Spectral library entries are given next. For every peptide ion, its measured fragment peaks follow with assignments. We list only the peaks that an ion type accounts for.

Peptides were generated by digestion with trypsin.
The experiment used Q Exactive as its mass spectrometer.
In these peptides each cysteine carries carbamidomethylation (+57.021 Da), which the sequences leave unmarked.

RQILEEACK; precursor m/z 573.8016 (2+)
102.055	123	imm. E
112.088	30	imm. R-NH3
129.103	507	y1-H2O
130.087	334	y1-NH3
133.043	458	imm. C(cam)
147.113	445	y1
285.167	47	b2
289.133	72	y2-H2O
290.116	78	y2-NH3
307.144	425	y2
370.258	59	a3
378.182	128	y3
398.249	77	b3
511.338	97	b4
565.294	59	parent-NH3++
612.382	99	a5
623.351	56	b5-NH3
640.378	409	b5
741.429	407	a6
752.397	178	b6-NH3
769.420	892	b6
812.462	449	a7
840.463	465	b7
972.492	316	y8-H2O
1146.594	999	parent
Posterior probability: 0.99